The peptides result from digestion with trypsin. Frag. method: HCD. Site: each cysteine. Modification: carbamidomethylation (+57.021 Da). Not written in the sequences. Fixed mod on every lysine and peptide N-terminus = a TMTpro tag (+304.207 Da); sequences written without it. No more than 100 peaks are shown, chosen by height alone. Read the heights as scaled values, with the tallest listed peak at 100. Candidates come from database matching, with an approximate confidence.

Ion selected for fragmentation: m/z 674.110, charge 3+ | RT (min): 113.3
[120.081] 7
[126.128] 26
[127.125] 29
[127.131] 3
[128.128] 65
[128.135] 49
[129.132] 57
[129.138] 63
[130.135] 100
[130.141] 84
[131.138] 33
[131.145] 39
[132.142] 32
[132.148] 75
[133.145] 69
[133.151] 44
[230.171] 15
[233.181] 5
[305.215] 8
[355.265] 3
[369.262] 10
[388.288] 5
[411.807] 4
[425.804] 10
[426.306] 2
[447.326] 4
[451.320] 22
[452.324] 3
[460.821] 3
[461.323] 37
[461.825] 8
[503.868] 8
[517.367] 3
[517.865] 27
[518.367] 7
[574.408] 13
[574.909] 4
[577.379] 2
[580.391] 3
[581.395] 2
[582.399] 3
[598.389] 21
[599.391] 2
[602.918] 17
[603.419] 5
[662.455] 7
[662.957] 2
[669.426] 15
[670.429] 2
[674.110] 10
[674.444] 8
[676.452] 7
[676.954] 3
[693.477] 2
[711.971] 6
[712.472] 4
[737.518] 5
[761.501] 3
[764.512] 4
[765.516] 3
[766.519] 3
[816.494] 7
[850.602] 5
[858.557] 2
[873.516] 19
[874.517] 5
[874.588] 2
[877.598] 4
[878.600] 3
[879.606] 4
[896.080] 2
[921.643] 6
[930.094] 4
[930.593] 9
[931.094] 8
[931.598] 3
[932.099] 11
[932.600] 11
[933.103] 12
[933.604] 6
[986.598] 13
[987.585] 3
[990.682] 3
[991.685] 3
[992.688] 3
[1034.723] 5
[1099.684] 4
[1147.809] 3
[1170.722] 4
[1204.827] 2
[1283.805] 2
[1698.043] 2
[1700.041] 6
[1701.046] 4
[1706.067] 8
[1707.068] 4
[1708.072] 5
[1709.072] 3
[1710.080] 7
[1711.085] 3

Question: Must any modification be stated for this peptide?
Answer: None.

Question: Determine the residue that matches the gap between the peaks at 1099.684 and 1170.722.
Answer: Between the peaks lies a gap of 71.038, matching alanine (A), for which the residue mass is 71.037.

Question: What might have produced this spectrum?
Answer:
  KIAILGFAFK - 99%

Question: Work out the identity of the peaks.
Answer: 130.135 [reporter]; 130.141 [reporter]; 132.148 [reporter]; 133.145 [reporter]; 128.128 [reporter]; 129.138 [reporter]; 129.132 [reporter]; 128.135 [reporter]; 133.151 [reporter]; 131.145 [reporter]; 461.323 [b3^2]; 131.138 [reporter]; 132.142 [reporter]; 127.125 [reporter]; 517.865 [b4^2]; 126.128 [reporter]; 451.320 [y1]; 598.389 [y2]; 873.516 [y5]; 602.918 [b6^2]; 669.426 [y3]; 986.598 [y6]; 574.408 [b5^2]; 674.110 [p^3]; 425.804 [b2^2]; 369.262 [b1^2]; 305.215 [tag ion]; 674.444 [p^3 M+1]; 461.825 [b3^2 M+1]; 518.367 [b4^2 M+1]; 816.494 [y4]; 676.452 [b7^2]; 120.081 [immonium F]; 711.971 [b8^2]; 921.643 [b3]; 737.518 [b1]; 603.419 [b6^2 M+1]; 1034.723 [b4]; 850.602 [b2]; 874.517 [y5 M+1]; 1099.684 [y7]; 1170.722 [y8]; 712.472 [b8^2 M+1]; 574.909 [b5^2 M+1]; 676.954 [b7^2 M+1]; 1147.809 [b5]; 127.131 [reporter]; 452.324 [y1 M+1]; 599.391 [y2 M+1]; 670.429 [y3 M+1]; 426.306 [b2^2 M+1]; 1204.827 [b6]; 1283.805 [y9]